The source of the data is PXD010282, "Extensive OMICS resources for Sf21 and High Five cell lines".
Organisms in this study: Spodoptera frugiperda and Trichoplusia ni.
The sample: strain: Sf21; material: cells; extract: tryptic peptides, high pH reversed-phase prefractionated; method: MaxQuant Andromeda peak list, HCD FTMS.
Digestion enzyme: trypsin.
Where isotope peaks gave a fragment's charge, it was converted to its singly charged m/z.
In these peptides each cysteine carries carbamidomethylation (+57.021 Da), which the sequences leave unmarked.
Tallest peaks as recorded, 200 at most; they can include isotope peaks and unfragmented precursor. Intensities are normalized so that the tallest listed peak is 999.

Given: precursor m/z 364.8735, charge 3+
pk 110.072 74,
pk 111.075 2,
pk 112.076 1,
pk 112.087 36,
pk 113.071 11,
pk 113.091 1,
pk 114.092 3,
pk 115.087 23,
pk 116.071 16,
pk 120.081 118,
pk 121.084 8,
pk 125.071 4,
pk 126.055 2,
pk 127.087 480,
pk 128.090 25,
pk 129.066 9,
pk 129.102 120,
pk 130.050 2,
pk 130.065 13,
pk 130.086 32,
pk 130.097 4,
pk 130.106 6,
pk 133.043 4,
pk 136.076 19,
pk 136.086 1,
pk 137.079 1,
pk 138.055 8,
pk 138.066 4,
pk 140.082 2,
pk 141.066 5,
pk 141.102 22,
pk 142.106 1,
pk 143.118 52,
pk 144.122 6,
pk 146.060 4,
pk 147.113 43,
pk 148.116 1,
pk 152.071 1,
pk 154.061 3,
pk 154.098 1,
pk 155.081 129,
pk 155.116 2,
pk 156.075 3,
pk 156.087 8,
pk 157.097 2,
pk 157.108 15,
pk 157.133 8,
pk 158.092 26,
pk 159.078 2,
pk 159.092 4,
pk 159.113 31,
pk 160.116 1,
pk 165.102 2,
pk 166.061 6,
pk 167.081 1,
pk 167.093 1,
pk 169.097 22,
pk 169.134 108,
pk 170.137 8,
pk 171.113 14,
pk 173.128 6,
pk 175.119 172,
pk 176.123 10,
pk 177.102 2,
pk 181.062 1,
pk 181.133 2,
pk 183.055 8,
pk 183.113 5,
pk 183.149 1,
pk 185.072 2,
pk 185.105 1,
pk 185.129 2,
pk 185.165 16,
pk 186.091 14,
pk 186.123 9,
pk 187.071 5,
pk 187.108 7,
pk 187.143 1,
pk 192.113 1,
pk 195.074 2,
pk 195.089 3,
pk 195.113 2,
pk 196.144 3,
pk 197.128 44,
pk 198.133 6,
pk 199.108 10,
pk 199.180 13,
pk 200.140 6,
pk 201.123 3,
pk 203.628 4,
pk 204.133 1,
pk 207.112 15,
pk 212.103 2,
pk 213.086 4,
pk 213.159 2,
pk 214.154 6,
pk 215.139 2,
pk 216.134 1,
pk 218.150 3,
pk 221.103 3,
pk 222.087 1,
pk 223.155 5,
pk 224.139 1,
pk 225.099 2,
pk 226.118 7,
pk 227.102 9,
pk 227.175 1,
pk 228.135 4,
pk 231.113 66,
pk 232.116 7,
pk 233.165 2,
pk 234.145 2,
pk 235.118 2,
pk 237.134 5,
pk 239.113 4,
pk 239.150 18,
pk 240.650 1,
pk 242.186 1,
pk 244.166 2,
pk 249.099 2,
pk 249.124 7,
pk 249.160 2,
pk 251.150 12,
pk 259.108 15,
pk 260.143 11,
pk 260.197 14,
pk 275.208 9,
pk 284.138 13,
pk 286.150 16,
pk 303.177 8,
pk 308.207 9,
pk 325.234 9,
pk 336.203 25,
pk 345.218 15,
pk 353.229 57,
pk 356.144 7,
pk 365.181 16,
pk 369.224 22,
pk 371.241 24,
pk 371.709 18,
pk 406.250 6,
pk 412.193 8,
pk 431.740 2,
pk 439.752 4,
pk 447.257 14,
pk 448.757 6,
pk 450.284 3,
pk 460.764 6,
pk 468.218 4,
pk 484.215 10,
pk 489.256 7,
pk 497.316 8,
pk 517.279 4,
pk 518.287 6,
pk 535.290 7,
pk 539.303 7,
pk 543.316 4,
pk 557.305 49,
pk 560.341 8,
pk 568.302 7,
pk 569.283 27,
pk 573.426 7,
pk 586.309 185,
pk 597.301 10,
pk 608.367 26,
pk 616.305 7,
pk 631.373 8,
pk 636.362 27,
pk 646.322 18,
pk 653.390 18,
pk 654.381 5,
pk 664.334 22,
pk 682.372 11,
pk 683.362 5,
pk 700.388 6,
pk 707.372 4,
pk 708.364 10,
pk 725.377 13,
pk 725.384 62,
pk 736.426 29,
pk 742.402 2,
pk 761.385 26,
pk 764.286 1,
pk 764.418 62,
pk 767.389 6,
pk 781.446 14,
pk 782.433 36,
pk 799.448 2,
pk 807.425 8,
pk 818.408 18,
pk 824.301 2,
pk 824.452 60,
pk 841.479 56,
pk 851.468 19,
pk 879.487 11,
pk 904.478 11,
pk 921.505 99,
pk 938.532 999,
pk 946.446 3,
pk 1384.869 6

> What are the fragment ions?
938.532 y7, 127.087 a2, 586.309 y4, 175.119 y1, 155.081 b2, 169.134 int. PV-CO, 921.505 y7-NH3, 764.418 int. PVRPWQ, 725.384 y5-NH3, 824.452 y6-NH3, 353.229 int. PVR, 841.479 y6, 197.128 int. PV, 112.087 R-NH3 immonium, 636.362 int. PVRPW, 569.283 y4-NH3, 158.092 y1-NH3, 128.090 a2 iso1, 371.709 y5 2+, 286.150 y2-NH3, 157.108 y1-H2O, 284.138 int. PW, 176.123 y1 iso1, 170.137 int. PV-CO iso1, 303.177 y2, 156.087 b2 iso1, 568.302 y4-H2O, 489.256 y3, 198.133 int. PV iso1, 159.092 W immonium, 450.284 int. PPVR, 195.113 int. PP, 224.139 a3, 113.091 R-NH3 immonium iso1

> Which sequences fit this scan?
GPPVRPWQR
Match probability: 99%
Could also be: none